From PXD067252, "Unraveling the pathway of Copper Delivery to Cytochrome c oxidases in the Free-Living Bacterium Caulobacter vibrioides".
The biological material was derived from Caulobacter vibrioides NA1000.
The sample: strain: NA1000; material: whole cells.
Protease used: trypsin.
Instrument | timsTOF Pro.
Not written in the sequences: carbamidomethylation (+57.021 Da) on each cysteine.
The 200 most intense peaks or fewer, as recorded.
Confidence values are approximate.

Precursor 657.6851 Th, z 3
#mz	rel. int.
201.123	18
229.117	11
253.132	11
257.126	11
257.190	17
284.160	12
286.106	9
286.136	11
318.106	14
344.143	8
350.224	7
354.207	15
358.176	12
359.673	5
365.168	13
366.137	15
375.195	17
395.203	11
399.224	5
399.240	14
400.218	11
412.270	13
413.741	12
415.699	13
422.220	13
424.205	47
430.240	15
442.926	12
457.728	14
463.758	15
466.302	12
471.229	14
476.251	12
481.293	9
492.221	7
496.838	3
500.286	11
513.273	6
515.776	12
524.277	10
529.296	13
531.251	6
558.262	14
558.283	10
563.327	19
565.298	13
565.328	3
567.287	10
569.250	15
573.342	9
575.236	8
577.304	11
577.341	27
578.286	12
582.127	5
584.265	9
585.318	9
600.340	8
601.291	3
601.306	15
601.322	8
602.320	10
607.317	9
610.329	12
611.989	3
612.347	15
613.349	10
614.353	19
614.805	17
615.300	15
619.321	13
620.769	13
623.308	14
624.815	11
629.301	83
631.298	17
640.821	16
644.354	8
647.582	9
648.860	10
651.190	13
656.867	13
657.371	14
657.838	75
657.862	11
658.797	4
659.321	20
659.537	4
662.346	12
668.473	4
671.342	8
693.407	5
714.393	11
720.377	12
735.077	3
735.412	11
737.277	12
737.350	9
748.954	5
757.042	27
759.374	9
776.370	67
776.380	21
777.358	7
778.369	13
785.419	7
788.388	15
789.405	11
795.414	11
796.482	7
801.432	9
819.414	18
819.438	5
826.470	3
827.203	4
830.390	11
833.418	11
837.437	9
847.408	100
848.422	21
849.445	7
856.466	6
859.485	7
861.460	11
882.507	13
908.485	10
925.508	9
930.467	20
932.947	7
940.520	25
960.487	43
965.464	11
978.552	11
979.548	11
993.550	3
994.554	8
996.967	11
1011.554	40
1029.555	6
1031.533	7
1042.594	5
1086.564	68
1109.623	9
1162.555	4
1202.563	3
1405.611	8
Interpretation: RQADSAFALANTIAEHKK
Probability correct: 99%
Modifications: none; Calculated monoisotopic mass: 1970.0334 Da; Mass error: +0.0 ppm; Explained intensity: 31%; Cleavages seen: 10 of 17; Source protein: O-succinylhomoserine sulfhydrylase (metZ, A0A0H3C9I9); Residues: 266-283; Neutral mass: 1970.033 Da; Stretches of unproven order: R1-D4, T12-I13, A14-E15, H16-K18
Matched peaks: 354.21 y6-H2O 2+, 395.20 internal EHK, 400.22 internal LANT, 412.27 y3, 413.74 y7 2+, 415.70 b8-NH3 2+, 424.21 b8 2+, 471.23 b4, 524.28 y4-NH3, 558.26 b5, 601.31 a6, 612.35 y5, 613.35 y5 M+1, 614.81 b12-H2O 2+, 629.30 b6, 671.34 b13-H2O 2+, 776.37 b7, 819.41 a8, 826.47 y7, 830.39 b8-NH3, 847.41 b8, 940.52 y8, 960.49 b9, 993.55 y9-H2O, 1011.55 y9, 1031.53 b10
Probably mixed in: DLGVESHLVMSK/2 at m/z 657.84, with 229.12 b2, 577.34 y5, 714.39 y6, 801.43 y7, 930.47 y8, 1086.56 y10